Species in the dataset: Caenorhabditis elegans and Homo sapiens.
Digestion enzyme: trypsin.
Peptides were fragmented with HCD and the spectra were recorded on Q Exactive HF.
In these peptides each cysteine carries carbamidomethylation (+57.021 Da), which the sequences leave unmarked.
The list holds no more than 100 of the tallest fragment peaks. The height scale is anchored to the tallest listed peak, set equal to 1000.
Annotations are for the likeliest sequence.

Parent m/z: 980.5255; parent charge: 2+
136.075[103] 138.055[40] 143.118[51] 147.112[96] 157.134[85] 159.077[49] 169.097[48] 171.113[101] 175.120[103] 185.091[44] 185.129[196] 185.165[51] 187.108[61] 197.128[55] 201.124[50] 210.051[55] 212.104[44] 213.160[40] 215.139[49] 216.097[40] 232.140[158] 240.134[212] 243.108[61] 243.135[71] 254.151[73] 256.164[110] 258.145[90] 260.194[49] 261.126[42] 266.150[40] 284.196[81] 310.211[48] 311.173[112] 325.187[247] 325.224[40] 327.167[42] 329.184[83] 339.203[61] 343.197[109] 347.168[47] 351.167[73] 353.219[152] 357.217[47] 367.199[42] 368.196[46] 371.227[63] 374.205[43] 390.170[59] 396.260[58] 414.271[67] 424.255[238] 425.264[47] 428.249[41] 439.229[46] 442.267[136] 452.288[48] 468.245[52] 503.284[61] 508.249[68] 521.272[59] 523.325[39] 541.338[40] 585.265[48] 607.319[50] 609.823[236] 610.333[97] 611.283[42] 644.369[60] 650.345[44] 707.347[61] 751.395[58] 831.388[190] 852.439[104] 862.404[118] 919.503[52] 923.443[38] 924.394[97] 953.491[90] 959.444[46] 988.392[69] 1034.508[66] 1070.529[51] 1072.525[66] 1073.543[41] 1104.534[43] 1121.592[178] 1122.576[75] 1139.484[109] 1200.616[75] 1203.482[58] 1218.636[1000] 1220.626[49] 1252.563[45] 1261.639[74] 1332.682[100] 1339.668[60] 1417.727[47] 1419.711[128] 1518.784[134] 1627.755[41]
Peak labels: 147.112 y1, 157.134 a2, 159.077 int(AS), 169.097 int(PA), 185.129 b2, 187.108 int(SV), 212.104 int(NP), 240.134 int(ASV-H2O), 256.164 b3, 258.145 int(ASV), 260.194 y2, 266.150 int(PPA), 325.187 b4-H2O, 343.197 b4, 367.199 int(PPAT), 371.227 y3-NH3, 414.271 a5, 424.255 b5-H2O, 442.267 b5, 468.245 int(PPATT), 503.284 y4, 523.325 b6-H2O, 541.338 b6, 609.823 y11^2, 650.345 y5, 751.395 y6, 852.439 y7, 919.503 b10-NH3, 953.491 y8, 1121.592 y10, 1200.616 y11-H2O, 1218.636 y11, 1332.682 y12, 1419.711 y13, 1518.784 y14
Sequence: ALASVVSNPPATTTFDQLK - very high
Modified residues: none | Chemical formula: C87H142N22O29 | Species: Caenorhabditis elegans | Stretches of unproven order: A1-L2, P10-A11, D16-Q17